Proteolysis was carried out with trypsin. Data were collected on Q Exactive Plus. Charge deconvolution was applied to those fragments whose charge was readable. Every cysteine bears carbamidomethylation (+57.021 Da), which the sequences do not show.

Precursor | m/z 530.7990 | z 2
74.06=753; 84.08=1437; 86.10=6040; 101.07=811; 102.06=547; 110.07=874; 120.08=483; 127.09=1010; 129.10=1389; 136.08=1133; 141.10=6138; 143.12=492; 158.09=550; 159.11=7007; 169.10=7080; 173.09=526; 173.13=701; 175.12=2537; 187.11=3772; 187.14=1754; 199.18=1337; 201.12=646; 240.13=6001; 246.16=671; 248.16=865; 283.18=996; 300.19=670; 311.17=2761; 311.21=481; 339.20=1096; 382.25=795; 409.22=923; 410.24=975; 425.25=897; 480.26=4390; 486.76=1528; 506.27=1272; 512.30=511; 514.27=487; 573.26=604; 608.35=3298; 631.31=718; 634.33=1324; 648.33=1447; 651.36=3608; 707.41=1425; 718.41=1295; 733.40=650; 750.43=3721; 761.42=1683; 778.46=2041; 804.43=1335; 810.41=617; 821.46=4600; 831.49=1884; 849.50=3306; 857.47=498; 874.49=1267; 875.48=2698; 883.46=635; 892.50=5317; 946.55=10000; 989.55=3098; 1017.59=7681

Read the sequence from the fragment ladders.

Precursor: m/z 530.7990; charge: 2+; neutral mass: 1059.583 Da.

The y series is read from the C-terminus and starts from water plus a proton (19.018):
y1 175.12: +156.10 = R
y2 246.16: +71.04 = A
y3 409.22: +163.06 = Y
y4 480.26: +71.04 = A
y5 651.36: +171.10 = K(+43.01)
y6 750.43: +99.07 = V
y7 821.46: +71.03 = A
y8 892.50: +71.04 = A
y9 989.55: +97.05 = P
Interval from the last y ion to the full peptide (MH+): 71.04 = A

Here is the b series, read from the N-terminus and starting from a proton (1.007):
b2 169.10: +168.09 = a gap that may be A + P (this step gives no order)
b3 240.13: +71.03 = A
b4 311.17: +71.04 = A
b5 410.24: +99.07 = V

The peptide matched here is APAAVK(+43.01)AYAR; its mass is calculated as 1059.583 Da.

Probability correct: 90%
Assigned peaks: 175.12 = y1+; 246.16 = y2+; 409.22 = y3+; 480.26 = y4+; 651.36 = y5+; 750.43 = y6+; 821.46 = y7+; 892.50 = y8+; 989.55 = y9+; 169.10 = b2+; 240.13 = b3+; 311.17 = b4+; 410.24 = b5+; 158.09 = y1-NH3+; 634.33 = y5-NH3+; 733.40 = y6-NH3+; 804.43 = y7-NH3+; 875.48 = y8-NH3+; 486.76 = y9-NH3++; 141.10 = a2+; 283.18 = a4+; 382.25 = a5+; 339.20 = int(PAAV); 136.08 = imm(Y)